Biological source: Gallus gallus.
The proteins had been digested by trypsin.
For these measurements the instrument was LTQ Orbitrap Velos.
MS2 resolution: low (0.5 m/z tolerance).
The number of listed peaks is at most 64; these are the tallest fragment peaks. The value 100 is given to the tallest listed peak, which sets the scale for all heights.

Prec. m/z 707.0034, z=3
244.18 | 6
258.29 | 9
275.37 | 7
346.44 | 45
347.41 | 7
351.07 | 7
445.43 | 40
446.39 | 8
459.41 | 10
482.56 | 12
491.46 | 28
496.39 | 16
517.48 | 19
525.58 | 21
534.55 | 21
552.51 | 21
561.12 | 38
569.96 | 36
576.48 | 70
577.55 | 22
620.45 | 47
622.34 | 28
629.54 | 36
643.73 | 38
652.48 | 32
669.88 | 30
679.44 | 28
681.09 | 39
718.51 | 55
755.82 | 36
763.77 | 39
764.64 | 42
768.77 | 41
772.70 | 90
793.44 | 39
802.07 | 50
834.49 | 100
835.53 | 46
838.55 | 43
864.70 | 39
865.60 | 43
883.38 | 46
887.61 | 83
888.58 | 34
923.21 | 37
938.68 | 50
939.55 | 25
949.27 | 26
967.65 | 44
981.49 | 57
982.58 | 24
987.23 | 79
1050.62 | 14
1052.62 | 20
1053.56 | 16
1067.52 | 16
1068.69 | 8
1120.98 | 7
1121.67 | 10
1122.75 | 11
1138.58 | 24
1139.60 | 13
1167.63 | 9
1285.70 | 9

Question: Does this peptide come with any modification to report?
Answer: No, nothing to report.

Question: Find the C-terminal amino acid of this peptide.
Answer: The residue is lysine (K).

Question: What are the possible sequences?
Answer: WGFTKFNADAFEEMVAQK
Assignment confidence: 0.99

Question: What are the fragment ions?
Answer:
y2: 275.37
y3: 346.44
y4: 445.43
y5: 576.48
y7: 834.49
y8: 981.49
y8++: 491.46
y9: 1052.62
y10: 1167.63
y16++: 938.68
b2: 244.18
b5: 620.45
b9: 1067.52
b9++: 534.55
b10: 1138.58
b10++: 569.96
b11: 1285.70
b11++: 643.73
b13++: 772.70
b15++: 887.61
b16++: 923.21
b17++: 987.23
y2-NH3: 258.29
b9-NH3: 1050.62
b9-H2O++: 525.58
b10-NH3: 1121.67
y4 M+1: 446.39
y5 M+1: 577.55
y7 M+1: 835.53
y8 M+1: 982.58
y9 M+1: 1053.56
b9 M+1: 1068.69
b10 M+1: 1139.60

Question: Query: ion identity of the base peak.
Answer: Ion y7 is the peak at m/z 834.49: the last 7 residues (EEMVAQK), charge 1+.

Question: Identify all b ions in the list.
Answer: b2, b5, b9, b10, b11, b13, b15, b16 and b17.

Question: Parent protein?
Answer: Large ribosomal subunit protein uL16 (RPL10, Q08200), residues 166 to 183.

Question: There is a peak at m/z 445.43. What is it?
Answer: The peak at m/z 445.43 belongs to y4, i.e. the last 4 residues (VAQK), charge 1+.